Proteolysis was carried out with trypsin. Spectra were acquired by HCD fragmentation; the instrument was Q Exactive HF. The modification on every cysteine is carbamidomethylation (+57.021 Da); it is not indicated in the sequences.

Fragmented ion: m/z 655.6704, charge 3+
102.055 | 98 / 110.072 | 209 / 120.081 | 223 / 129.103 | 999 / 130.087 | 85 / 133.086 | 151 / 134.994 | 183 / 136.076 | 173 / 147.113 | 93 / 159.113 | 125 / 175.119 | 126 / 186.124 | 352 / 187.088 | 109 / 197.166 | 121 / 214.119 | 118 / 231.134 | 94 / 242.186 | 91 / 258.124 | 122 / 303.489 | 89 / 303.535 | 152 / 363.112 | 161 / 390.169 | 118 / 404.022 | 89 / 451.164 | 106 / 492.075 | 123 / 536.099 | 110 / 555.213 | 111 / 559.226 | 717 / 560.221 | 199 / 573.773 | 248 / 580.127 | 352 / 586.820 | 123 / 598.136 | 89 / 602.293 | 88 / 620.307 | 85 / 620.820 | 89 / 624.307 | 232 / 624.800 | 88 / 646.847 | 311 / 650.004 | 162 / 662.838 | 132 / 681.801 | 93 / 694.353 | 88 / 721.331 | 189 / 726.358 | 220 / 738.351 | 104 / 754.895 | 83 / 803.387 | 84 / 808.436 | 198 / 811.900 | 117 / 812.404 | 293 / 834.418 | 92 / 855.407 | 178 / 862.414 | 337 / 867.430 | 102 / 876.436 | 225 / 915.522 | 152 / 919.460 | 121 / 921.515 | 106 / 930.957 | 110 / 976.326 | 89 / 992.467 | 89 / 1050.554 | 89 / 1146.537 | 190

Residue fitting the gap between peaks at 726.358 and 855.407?
The peaks are 129.049 apart, matching glutamate (E) with residue mass 129.043.

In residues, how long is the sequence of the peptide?
17 residues in total.

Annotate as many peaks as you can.
102.055 -> immonium E; 110.072 -> immonium H; 120.081 -> immonium F; 175.119 -> y1; 242.186 -> b2; 573.773 -> y10++; 624.307 -> y11++; 646.847 -> b12-H2O++; 650.004 -> p-NH3+++; 681.801 -> y12++; 726.358 -> y6; 738.351 -> y13++; 803.387 -> y14-NH3++; 811.900 -> y14++; 855.407 -> y7; 862.414 -> y15++; 992.467 -> y8; 1146.537 -> y10

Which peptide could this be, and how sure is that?
KITFLDTPGHEAFTTMR (confident)

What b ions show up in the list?
b2.